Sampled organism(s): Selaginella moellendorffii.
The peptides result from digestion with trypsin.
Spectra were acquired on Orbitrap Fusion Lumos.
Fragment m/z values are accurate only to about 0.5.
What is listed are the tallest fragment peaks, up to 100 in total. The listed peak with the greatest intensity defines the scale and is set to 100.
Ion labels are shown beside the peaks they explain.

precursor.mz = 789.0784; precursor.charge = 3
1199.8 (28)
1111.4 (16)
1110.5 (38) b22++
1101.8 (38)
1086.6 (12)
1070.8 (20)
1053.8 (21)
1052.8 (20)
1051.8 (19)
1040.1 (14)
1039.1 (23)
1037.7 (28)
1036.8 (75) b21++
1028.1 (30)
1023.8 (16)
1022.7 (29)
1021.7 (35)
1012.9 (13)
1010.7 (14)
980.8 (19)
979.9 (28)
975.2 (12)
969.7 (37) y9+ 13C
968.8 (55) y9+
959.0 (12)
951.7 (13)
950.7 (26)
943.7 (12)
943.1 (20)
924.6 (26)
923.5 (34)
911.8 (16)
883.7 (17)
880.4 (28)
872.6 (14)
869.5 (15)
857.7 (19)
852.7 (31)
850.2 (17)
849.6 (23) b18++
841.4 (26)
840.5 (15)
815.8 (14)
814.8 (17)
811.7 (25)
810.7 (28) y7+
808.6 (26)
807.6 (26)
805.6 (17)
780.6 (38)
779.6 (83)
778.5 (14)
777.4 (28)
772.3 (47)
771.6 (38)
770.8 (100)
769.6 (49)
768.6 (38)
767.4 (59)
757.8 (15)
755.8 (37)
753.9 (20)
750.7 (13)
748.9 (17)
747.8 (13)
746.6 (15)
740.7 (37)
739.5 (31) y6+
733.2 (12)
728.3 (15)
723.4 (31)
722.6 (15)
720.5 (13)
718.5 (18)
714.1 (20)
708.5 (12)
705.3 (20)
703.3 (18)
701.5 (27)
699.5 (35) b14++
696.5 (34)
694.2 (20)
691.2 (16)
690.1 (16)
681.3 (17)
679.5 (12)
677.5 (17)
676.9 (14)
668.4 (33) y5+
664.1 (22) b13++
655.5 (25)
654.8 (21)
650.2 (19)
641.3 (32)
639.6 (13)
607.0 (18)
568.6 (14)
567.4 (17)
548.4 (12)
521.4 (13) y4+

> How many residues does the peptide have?
Its length is 23 residues.

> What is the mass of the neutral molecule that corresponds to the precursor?
2364.213 Da, found by subtracting 1.00728 from the m/z and multiplying the difference by 3.

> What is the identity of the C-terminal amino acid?
Lysine, K.

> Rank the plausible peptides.
* FVSGHDLVVDGSLAGTAAFNIFK (0.99)

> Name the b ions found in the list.
b13, b14, b18, b21 and b22.

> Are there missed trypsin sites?
Missed cleavages: none.